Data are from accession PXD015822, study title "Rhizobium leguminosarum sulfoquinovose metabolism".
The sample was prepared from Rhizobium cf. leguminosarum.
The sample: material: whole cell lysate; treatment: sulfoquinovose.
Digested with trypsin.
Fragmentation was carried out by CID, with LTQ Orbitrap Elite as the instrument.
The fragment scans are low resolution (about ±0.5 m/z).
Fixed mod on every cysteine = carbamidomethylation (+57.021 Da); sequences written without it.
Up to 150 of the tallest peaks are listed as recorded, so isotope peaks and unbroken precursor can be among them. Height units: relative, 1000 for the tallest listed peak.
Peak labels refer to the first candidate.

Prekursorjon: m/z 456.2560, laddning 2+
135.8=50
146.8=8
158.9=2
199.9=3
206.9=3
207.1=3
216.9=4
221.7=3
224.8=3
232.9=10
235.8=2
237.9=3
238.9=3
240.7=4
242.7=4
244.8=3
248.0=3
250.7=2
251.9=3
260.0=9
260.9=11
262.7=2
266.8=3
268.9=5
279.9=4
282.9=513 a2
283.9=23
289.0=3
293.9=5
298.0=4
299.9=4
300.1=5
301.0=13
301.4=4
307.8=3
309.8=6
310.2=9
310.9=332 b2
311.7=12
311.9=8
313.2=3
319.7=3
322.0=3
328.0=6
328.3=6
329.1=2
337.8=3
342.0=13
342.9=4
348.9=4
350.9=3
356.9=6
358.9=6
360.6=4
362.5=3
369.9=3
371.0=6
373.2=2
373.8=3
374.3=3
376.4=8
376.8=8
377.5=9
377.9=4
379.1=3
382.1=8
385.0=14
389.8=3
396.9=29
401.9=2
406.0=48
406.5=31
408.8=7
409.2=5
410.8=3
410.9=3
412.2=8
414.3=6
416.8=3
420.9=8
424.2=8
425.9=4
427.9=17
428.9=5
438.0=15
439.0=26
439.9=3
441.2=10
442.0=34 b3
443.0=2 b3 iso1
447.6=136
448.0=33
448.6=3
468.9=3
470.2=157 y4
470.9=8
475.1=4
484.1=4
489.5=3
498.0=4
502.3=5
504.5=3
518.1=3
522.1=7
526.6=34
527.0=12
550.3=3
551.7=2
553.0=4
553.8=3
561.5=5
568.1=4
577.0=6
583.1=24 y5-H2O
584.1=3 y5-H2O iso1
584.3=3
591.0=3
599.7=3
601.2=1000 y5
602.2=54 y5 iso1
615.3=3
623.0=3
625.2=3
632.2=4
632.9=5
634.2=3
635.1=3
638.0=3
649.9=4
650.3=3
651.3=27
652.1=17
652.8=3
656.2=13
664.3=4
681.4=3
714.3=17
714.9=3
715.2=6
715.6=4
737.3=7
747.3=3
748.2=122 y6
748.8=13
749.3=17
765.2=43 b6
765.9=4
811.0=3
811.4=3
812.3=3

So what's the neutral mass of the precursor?
Neutral mass = 2 × (m/z − 1.00728) = 910.497 Da.

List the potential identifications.
YFMPILK (0.99)

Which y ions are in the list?
y4, y5 and y6.

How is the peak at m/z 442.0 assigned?
That's b3 at m/z 442.0, in other words the first 3 residues (YFM), charge 1+.

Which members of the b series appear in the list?
b2, b3 and b6.

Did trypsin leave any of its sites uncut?
No missed cleavages.